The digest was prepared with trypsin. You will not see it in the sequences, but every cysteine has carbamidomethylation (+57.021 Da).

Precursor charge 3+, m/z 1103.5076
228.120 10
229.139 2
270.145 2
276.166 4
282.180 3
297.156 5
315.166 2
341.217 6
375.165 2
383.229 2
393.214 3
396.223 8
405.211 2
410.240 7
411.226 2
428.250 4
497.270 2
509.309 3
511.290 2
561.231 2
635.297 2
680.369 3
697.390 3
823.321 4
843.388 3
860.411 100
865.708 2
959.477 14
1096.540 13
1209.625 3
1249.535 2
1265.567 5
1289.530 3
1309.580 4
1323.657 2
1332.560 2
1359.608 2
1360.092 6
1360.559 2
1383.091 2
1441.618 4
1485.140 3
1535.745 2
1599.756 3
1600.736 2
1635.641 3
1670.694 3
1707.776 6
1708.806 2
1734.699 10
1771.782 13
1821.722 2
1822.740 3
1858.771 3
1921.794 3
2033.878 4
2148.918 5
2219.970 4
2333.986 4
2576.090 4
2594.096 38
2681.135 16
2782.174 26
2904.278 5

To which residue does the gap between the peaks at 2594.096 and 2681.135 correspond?
The gap equals 87.039 and corresponds to serine (S), which has a residue mass of 87.032.

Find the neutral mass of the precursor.
Evaluating 3 × (m/z − 1.00728) gives 3307.501 Da.

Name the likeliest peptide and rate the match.
LNLSVTSPYNADFDGDEM(ox)NLHVPQTEETR
Conf.: 99%

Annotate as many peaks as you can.
y2 276.166; internal NLS-H2O 297.156; internal NLS 315.166; b3 341.217; internal PYN 375.165; y3 405.211; b4-H2O 410.240; b4-NH3 411.226; b4 428.250; b5-H2O 509.309; internal PYNAD 561.231; y5 635.297; b7-H2O 697.390; y7-NH3 843.388; y7 860.411; y8 959.477; y9 1096.540; y10 1209.625; y11 1323.657; y23-NH3++ 1332.560; y24-NH3++ 1383.091; y13-CH4SO 1535.745; y13 1599.756; y15 1771.782; y17 2033.878; y18 2148.918; y19 2219.970; y20 2333.986; y22-H2O 2576.090; y22 2594.096; y23 2681.135; y24 2782.174; b26 2904.278

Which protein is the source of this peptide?
DNA-directed RNA polymerase subunit (SMACR_05005, A0A8S9A4X7), residues 484 to 512.